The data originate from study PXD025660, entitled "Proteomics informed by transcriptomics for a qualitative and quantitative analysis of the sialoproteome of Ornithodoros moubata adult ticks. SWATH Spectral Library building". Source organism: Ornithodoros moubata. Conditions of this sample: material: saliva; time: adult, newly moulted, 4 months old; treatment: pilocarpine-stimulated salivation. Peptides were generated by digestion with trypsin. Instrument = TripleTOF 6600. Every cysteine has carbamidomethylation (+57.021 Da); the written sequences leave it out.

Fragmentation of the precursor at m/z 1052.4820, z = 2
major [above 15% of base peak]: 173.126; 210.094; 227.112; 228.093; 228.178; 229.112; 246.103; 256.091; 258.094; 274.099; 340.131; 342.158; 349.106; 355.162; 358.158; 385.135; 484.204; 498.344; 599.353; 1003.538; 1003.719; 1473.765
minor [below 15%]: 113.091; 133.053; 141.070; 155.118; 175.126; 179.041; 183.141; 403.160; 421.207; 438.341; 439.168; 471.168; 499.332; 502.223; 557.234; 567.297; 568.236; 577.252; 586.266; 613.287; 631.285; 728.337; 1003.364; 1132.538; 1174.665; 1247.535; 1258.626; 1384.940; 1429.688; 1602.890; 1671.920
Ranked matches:
  DGTVEEPEDEPCFTPLLR (prob. 0.90)
Modified residues: only the fixed ones | Formula: C90H138N22O34S | Calculated mass: 2102.9467 Da | Mass error: +1.3 ppm | Share of listed intensity explained: 42% | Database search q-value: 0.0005 | Protein: Superoxide dismutase (A0A1Z5L9G8) | Precursor neutral mass: 2102.949 Da | Order not fixed by the main ion series: D1-T3, V4-E5, E6-P7, E8-D9, P11-T14, P15-R18
Fragment annotation: 256.091 b3-H2O; 498.344 y4; 1003.538 y8; 355.162 b4-H2O; 274.099 b3; 246.103 a3; 484.204 b5-H2O; 358.158 int VEE; 1132.538 y9; 471.168 int EPED; 502.223 b5; 568.236 int PEDEP; 728.337 b7